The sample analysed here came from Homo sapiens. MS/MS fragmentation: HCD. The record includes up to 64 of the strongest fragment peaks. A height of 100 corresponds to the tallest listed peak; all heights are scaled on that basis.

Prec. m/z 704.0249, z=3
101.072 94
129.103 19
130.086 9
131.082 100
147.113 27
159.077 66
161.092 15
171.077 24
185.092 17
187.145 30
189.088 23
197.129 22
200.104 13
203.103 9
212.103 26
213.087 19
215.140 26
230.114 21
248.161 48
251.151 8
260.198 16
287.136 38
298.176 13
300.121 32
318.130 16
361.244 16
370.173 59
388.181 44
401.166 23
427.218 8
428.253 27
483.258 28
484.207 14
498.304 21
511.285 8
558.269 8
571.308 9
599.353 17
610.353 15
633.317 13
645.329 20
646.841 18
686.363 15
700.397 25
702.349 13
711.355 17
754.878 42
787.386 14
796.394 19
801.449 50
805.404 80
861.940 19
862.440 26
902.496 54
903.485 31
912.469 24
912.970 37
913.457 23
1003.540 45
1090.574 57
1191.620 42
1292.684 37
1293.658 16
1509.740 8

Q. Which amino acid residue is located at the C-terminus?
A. Lysine (K).

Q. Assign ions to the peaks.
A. {"101.072": "imm(Q)", "129.103": "y1-H2O+", "130.086": "y1-NH3+", "131.082": "a2+", "147.113": "y1+", "159.077": "b2+", "161.092": "TS-CO internal", "171.077": "TS-H2O internal", "185.092": "TT-H2O internal", "187.145": "TI-CO internal", "189.088": "TS internal", "197.129": "TI-H2O internal", "200.104": "AQ internal", "203.103": "TT internal", "212.103": "QT-H2O internal", "215.140": "TI internal", "230.114": "QT internal", "248.161": "y2+", "251.151": "HI internal", "287.136": "b3+", "300.121": "TSE-H2O internal", "318.130": "TSE internal", "361.244": "y3+", "370.173": "b4-H2O+", "388.181": "b4+", "483.258": "b5-H2O+", "498.304": "y4+", "599.353": "y5+", "646.841": "y12++", "700.397": "y6+", "702.349": "y13-H2O++", "711.355": "y13++", "754.878": "y14++", "796.394": "y15-H2O++", "801.449": "y7+", "805.404": "y15++", "861.940": "y16++", "862.440": "y16++ isotope", "902.496": "y8+", "912.469": "y17++", "912.970": "y17++ isotope", "1003.540": "y9+", "1090.574": "y10+", "1191.620": "y11+", "1292.684": "y12+"}

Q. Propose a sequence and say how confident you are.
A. SAQTITSETTSTTTTTHITK - 0.99

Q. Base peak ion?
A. Assignment for m/z 131.082: a2+, i.e. the first 2 residues (SA), charge 1+, minus CO.

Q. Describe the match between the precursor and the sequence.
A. The calculated value is m/z 704.0219, and the resulting error is +4.3 ppm.

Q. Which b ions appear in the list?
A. b2, b3 and b4.